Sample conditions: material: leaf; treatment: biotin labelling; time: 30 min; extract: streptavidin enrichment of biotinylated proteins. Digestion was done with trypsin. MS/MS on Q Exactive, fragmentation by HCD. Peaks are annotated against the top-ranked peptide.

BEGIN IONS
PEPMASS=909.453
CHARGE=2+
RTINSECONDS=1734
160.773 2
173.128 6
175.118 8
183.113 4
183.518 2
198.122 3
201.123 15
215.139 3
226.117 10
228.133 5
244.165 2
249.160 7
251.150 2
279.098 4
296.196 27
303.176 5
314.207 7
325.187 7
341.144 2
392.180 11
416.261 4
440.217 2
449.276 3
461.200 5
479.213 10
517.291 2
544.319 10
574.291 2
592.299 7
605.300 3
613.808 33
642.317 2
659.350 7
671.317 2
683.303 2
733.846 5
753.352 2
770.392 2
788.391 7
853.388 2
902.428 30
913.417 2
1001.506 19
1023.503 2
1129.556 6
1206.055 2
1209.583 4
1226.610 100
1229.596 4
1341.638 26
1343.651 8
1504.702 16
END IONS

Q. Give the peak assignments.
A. [(175.12, "y1"), (303.18, "y2"), (416.26, "y3"), (544.32, "y4"), (659.35, "y5"), (788.39, "y6"), (902.43, "y7"), (1001.51, "y8"), (1129.56, "y9"), (1226.61, "y10"), (613.81, "y10²⁺"), (1341.64, "y11"), (671.32, "y11²⁺"), (1504.70, "y12"), (201.12, "b2"), (314.21, "b3"), (592.30, "b5"), (642.32, "y5-NH3"), (1209.58, "y10-NH3"), (605.30, "y10-NH3²⁺"), (183.11, "b2-H2O"), (296.20, "b3-H2O"), (574.29, "b5-H2O"), (173.13, "a2"), (198.12, "PQ-CO internal"), (226.12, "PQ internal"), (228.13, "QV internal"), (279.10, "YD internal"), (325.19, "PQV internal"), (341.14, "DPQ internal"), (392.18, "IYD internal"), (479.21, "SIYD internal"), (683.30, "PQVNED internal")]

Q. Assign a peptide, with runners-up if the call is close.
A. LSIYDPQVNEDQIQR
Probability: 0.99
Could also be: none

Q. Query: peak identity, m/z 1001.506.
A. m/z 1001.506 is identified as y8, representing the last 8 residues (VNEDQIQR), charge 1+.